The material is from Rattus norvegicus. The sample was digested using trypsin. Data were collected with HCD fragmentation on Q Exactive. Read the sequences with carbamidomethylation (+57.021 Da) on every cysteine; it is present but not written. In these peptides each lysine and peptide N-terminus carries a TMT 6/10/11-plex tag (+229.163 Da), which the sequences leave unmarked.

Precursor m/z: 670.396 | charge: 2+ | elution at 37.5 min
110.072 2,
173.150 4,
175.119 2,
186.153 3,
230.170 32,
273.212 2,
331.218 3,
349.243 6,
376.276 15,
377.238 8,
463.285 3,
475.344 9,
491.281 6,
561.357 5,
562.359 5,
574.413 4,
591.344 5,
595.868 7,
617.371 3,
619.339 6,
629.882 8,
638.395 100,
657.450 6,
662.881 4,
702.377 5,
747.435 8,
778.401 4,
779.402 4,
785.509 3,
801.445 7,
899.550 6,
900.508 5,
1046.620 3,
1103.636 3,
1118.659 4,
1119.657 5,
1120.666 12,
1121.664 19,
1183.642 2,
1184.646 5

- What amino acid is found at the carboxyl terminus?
  Lysine, i.e. K.

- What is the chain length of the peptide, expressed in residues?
  It has 7 residues.

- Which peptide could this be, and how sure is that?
  FNQM[Oxidation]VVK
Reliability: near certain

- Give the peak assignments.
  376.276 = y(1), 475.344 = y(2), 574.413 = y(3), 377.238 = b(1), 491.281 = b(2), 619.339 = b(3), 657.450 = y(4)-CH4SO, 785.509 = y(5)-CH4SO, 899.550 = y(6)-CH4SO, 702.377 = b(4)-CH4SO, 801.445 = b(5)-CH4SO, 900.508 = b(6)-CH4SO, 349.243 = a(1), 463.285 = a(2), 591.344 = a(3), 638.395 = precursor-CH4SO++, 230.170 = tag ion

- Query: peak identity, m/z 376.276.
  What appears at m/z 376.276 is y(1), namely the last residue (K), charge 1+.

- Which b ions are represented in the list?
  b1, b2 and b3.

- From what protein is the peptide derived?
  Rho-associated protein kinase 1 (Rock1, Q63644), residues 1048 to 1054.